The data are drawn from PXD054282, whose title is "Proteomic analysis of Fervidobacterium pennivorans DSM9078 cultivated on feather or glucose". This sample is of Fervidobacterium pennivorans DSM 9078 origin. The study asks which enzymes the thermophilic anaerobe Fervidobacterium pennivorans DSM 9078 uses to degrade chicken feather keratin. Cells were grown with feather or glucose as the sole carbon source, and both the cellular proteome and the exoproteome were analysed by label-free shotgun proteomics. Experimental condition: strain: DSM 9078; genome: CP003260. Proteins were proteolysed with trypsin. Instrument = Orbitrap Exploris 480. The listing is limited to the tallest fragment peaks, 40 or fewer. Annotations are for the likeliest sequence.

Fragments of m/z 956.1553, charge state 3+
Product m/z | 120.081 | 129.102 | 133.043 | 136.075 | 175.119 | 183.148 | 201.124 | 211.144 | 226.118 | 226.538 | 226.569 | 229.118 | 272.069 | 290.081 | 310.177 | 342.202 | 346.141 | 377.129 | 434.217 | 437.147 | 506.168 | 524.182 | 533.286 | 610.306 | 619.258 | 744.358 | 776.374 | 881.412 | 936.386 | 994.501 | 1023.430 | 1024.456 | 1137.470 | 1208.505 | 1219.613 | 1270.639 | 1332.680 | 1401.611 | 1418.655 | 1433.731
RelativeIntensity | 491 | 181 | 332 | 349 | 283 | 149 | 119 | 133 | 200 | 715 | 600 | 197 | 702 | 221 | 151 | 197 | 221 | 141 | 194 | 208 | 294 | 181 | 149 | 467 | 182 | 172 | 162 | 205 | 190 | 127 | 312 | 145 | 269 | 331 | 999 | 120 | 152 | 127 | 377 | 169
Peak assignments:
| m/z | ion |
|---|---|
| 310.177 | y2 |
| 744.358 | y6 |
| 881.412 | y7 |
| 994.501 | y8 |
| 1219.613 | y10 |
| 610.306 | y10^2 |
| 1332.680 | y11 |
| 229.118 | b2 |
| 342.202 | b3 |
| 1270.639 | b11 |
| 1433.731 | b12 |
| 129.102 | y1-H2O |
| 201.124 | a2 |
| 120.081 | immonium F |
| 136.075 | immonium Y |
Peptide call: LDLVDKLETNEYTLPQLHFGTEYK, fairly confident, 90%
Modifications: none
Calculated monoisotopic mass: 2865.4436 Da
Precursor mass error: +0.1 ppm
Share of listed intensity explained: 38%
From protein: Fibronectin type-III domain-containing protein (Ferpe_1845, H9UEF3)
Precursor neutral mass: 2865.444 Da
Residues the ladder does not order: L1-D2, V4-E11, P15-Q16, F19-E22, Y23-K24